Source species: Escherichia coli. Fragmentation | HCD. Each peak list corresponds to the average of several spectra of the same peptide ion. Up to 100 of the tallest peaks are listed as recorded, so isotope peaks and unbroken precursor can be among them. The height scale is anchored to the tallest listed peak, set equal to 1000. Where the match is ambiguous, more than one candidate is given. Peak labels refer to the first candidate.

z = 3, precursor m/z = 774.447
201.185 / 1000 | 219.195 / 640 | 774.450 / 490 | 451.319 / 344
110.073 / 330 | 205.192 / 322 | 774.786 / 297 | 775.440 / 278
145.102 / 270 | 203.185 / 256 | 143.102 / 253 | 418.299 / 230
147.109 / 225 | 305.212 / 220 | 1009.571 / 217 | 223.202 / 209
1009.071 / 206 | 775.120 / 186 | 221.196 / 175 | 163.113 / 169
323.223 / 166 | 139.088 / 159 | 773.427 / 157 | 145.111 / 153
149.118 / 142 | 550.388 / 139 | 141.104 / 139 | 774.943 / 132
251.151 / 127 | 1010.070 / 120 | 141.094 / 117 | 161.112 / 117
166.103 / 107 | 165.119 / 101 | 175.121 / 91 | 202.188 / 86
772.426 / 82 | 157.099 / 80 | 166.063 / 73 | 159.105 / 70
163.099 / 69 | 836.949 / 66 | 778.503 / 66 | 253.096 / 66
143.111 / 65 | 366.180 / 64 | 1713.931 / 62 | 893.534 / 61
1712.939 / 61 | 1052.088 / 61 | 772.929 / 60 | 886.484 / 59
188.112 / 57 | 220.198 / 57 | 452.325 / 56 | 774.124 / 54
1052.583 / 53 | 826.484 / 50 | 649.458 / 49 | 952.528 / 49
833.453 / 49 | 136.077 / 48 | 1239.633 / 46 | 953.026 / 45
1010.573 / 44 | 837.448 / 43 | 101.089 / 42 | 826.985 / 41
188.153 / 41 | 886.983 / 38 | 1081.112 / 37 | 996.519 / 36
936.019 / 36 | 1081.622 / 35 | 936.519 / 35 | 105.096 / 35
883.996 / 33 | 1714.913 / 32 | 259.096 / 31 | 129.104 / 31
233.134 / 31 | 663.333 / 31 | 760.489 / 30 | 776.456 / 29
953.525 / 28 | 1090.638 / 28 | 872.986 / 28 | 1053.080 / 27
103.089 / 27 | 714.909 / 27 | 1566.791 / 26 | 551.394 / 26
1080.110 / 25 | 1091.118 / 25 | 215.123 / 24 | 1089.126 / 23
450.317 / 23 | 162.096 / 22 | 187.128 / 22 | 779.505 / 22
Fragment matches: 451.319 = y1 +K[+304.2054], 550.388 = y2 +V, 649.458 = y3 +V, 778.503 = y4 +E, 893.534 = y5 +D, 826.484 = y8^2+ +YYK[+304.2054], 883.996 = y9^2+ +D, 952.528 = y10^2+ +H, 418.299 = b1 +[+304.2054]-L, 833.453 = b4 +HDY, 996.519 = b5 +Y, 714.909 = b6^2+ +K[+304.2054], 772.426 = b7^2+ +D, 836.949 = b8^2+ +E, 886.484 = b9^2+ +V, 936.019 = b10^2+ +V, 760.489 = y4-18, 774.450 = p^3+, 776.456 = internal-K[+304.2054]DEV, 110.073 = Imm-H, 136.077 = Imm-Y, 305.212 = tag ion, 452.325 = y1 isotope, 551.394 = y2 isotope, 772.929 = b7^2+ isotope, 774.786 = p^3+ isotope, 775.120 = p^3+ 2nd isotope, 779.505 = y4 isotope, 826.985 = y8^2+ isotope, 837.448 = b8^2+ isotope, 886.983 = b9^2+ isotope, 936.519 = b10^2+ isotope, 953.026 = y10^2+ isotope, 953.525 = y10^2+ 2nd isotope
Matches:
1. [+304.2054]-LHDYYK[+304.2054]DEVVK[+304.2054] (prob. 0.99)
Mods: an iTRAQ 8-plex tag on the N-terminus, an iTRAQ 8-plex tag on K6 and an iTRAQ 8-plex tag on K11; Elemental formula: C86[13C]21H169N24[15N]3O29; Calculated monoisotopic mass: 2320.3195 Da; Intensity explained: 30%; Protein match: Large ribosomal subunit protein uL5 (rplE, P62399); Position in protein: 4-14; Taxon: Escherichia coli; Residues the ladder does not order: none